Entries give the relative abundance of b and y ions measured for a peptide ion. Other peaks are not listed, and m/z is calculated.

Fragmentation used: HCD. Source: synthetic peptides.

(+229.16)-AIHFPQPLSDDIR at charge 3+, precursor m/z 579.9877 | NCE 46
175.119=280 [y1]; 276.179=200 [b3^2]; 288.203=839 [y2]; 301.207=659 [b1];
349.713=40 [b4^2]; 398.239=10 [b5^2]; 403.230=100 [y3]; 414.291=999 [b2];
462.269=10 [b6^2]; 518.257=20 [y4]; 551.350=539 [b3]; 605.289=70 [y5];
698.419=70 [b4]; 718.373=50 [y6]; 719.378=10 [y12^2]; 815.426=230 [y7];
1040.537=30 [y9]

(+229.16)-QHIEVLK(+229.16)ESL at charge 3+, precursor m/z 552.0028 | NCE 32
110.071=20 [Imm-H]; 132.102=30 [y1]; 219.134=40 [y2]; 248.147=170 [b2^2];
304.690=220 [b3^2]; 348.177=10 [y3]; 358.229=60 [b1]; 369.211=999 [b4^2];
418.745=470 [b5^2]; 459.297=10 [y6^2]; 475.287=70 [b6^2]; 495.288=729 [b2];
523.818=10 [y7^2]; 580.360=20 [y8^2]; 608.372=80 [b3]; 653.916=120 [b7^2];
705.434=270 [y4]; 718.437=40 [b8^2]; 737.414=100 [b4]; 761.953=20 [b9^2];
818.518=260 [y5]; 836.483=40 [b5]; 917.587=160 [y6]; 1046.630=130 [y7]

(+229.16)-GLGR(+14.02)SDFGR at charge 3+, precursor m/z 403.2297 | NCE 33
175.119=220 [y1]; 232.140=100 [y2]; 287.192=80 [b1]; 291.138=10 [y5^2];
314.211=80 [b4^2]; 357.727=20 [b5^2]; 379.209=879 [y3]; 400.276=120 [b2];
404.707=40 [y7^2]; 415.240=999 [b6^2]; 457.297=190 [b3]; 461.249=40 [y8^2];
488.774=100 [b7^2]; 494.236=140 [y4]; 517.285=280 [b8^2]; 581.268=240 [y5]

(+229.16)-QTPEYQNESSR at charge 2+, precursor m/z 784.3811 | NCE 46
175.119=519 [y1]; 262.151=130 [y2]; 349.183=400 [y3]; 358.229=999 [b1];
459.276=529 [b2]; 478.226=90 [y4]; 592.269=80 [y5]; 685.372=559 [b4];
720.327=60 [y6]; 848.435=110 [b5]; 883.390=250 [y7]; 976.494=60 [b6];
1012.433=50 [y8]; 1090.537=20 [b7]; 1109.486=210 [y9]; 1210.533=40 [y10]

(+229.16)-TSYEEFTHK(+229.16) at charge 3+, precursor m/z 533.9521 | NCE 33
257.171=999 [y2^2]; 307.695=440 [y3^2]; 331.218=30 [b1]; 376.276=859 [y1];
381.229=230 [y4^2]; 418.250=70 [b2]; 445.750=140 [y5^2]; 510.272=30 [y6^2];
513.335=859 [y2]; 581.313=230 [b3]; 612.790=80 [b8^2]; 614.382=410 [y3];
635.319=50 [y8^2]; 710.356=410 [b4]; 761.451=90 [y4]; 839.398=779 [b5];
890.493=30 [y5]; 986.467=260 [b6]; 1087.515=200 [b7]

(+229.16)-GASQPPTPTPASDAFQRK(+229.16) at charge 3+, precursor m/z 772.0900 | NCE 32
358.229=59 [b2]; 376.276=118 [y1]; 439.774=588 [y5^2]; 445.261=176 [b3];
573.319=999 [b4]; 624.849=235 [y9^2]; 723.899=353 [y11^2]; 822.949=176 [y13^2];
868.473=235 [b7]; 871.475=999 [y14^2]; 878.541=118 [y5]; 979.021=118 [y16^2];
1066.573=59 [b9]; 1080.600=235 [y7]; 1248.690=235 [y9]; 1436.722=118 [b13];
1446.790=235 [y11]

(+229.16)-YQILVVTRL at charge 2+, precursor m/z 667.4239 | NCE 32
132.102=20 [y1]; 288.203=80 [y2]; 389.251=120 [y3]; 393.234=679 [b1];
488.319=130 [y4]; 521.292=460 [b2]; 587.388=190 [y5]; 601.877=999 [b8^2];
634.376=450 [b3]; 700.472=280 [y6]; 747.460=430 [b4]; 813.556=170 [y7];
846.529=430 [b5]; 941.614=300 [y8]; 945.597=210 [b6]; 1046.645=70 [b7]

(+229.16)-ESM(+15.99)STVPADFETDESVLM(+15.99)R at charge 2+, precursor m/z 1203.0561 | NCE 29
175.119=190 [y1]; 359.213=333 [b1]; 446.245=143 [b2]; 593.280=95 [b3];
621.339=95 [y5]; 680.312=95 [b4]; 750.381=333 [y6]; 763.346=48 [y13^2];
781.360=333 [b5]; 865.408=48 [y7]; 880.428=999 [b6]; 966.456=95 [y8];
1048.518=95 [b8]; 1095.499=48 [y9]; 1163.545=523 [b9]; 1242.567=428 [y10];
1357.594=48 [y11]; 1439.656=95 [b11]; 1525.684=714 [y13]; 1624.752=95 [y14];
1655.731=143 [b13]; 1725.800=48 [y15]; 1784.773=48 [b14]

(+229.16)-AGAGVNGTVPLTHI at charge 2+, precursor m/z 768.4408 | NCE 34
269.161=999 [y2]; 301.207=90 [b1]; 370.208=380 [y3]; 429.266=100 [b3];
486.287=120 [b4]; 580.345=519 [y5]; 585.356=260 [b5]; 699.399=190 [b6];
756.420=140 [b7]; 857.468=779 [b8]; 956.536=979 [b9]; 1166.673=130 [b11];
1178.653=60 [y12]; 1267.721=100 [b12]

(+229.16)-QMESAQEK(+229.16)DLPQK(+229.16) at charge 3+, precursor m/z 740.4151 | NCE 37
358.229=310 [b1]; 376.276=529 [y1]; 489.269=110 [b2]; 504.334=140 [y2];
593.882=80 [y6^2]; 601.387=989 [y3]; 618.312=180 [b3]; 705.344=100 [b4];
714.471=519 [y4]; 753.387=999 [b9^2]; 776.381=150 [b5]; 801.467=90 [y10^2];
809.929=260 [b10^2]; 829.498=130 [y5]; 865.988=120 [y11^2]; 904.440=160 [b6];
922.485=90 [b12^2]; 931.508=190 [y12^2]; 1505.767=110 [b9]

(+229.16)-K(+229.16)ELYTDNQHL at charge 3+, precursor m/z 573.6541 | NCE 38
132.102=10 [y1]; 269.161=400 [y2]; 294.218=30 [b1^2]; 358.739=160 [b2^2];
415.281=190 [b3^2]; 496.813=260 [b4^2]; 511.262=30 [y4]; 547.337=150 [b5^2];
587.428=30 [b1]; 604.850=999 [b6^2]; 661.871=679 [b7^2]; 716.471=20 [b2];
725.901=569 [b8^2]; 829.555=20 [b3]; 992.618=20 [b4]; 1208.693=20 [b6];
1322.736=40 [b7]

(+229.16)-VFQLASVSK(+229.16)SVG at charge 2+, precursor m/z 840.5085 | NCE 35
329.239=999 [b1]; 476.307=519 [b2]; 604.366=799 [b3]; 619.398=140 [y4];
706.430=400 [y5]; 709.942=250 [b9^2]; 717.450=529 [b4]; 753.458=340 [b10^2];
788.487=430 [b5]; 802.992=140 [b11^2]; 805.498=180 [y6]; 875.519=270 [b6];
892.530=390 [y7]; 963.567=480 [y8]; 974.587=120 [b7]; 1061.619=60 [b8];
1076.651=230 [y9]; 1204.710=140 [y10]; 1351.778=300 [y11]